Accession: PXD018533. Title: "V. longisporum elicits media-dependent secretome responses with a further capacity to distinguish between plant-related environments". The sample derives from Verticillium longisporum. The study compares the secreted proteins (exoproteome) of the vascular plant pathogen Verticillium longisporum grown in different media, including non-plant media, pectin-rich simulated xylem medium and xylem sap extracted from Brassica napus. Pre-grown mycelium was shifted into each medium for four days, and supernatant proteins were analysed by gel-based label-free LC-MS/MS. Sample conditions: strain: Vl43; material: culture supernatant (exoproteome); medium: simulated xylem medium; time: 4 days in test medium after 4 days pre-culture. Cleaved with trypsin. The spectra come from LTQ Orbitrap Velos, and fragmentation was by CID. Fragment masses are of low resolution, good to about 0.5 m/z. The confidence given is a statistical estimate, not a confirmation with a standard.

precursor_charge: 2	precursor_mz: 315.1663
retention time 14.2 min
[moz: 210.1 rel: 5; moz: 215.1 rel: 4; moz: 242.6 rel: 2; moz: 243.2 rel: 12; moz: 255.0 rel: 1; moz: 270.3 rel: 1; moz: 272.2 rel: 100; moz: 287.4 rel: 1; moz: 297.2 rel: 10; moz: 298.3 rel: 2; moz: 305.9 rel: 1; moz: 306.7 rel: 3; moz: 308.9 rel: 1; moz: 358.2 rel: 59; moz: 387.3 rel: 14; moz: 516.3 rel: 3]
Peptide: LTGGPAN
Confidence in the match: low
Measured neutral mass: 628.318 Da
Matched peaks:
* 358.2 = y4
* 516.3 = y6
* 215.1 = b2
* 272.2 = b3